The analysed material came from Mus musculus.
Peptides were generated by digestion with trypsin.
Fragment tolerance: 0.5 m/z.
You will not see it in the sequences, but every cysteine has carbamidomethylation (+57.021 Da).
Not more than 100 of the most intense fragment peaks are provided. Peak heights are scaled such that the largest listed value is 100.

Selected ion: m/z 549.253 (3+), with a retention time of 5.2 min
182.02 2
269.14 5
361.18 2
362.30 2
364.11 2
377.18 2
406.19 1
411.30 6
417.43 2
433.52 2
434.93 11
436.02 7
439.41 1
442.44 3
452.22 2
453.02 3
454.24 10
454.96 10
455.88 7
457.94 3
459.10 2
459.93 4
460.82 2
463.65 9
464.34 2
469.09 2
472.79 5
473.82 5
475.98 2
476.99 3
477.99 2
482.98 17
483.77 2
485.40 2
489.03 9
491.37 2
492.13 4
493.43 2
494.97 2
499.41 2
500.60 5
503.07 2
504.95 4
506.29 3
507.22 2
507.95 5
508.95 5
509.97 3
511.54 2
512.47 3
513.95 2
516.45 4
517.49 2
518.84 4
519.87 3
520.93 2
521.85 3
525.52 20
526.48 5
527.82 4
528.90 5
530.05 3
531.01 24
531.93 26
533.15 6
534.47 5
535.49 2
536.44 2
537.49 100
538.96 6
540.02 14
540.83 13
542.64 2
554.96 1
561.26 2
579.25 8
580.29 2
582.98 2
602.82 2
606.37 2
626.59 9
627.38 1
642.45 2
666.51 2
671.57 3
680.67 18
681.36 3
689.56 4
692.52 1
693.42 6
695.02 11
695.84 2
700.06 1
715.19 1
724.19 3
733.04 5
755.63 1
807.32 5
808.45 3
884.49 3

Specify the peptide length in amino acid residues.
Peptide length = 14 residues.

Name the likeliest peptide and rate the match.
EQHSDLDKSSIHSY (confidence 0.99)

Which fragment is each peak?
269.14 [y2], 454.24 [a4 or b12-H2O+++], 463.65 [y12+++], 489.03 [b13+++], 525.52 [y9++], 626.59 [y11++], 680.67 [b12-H2O++ or b12-NH3++], 695.02 [y12++]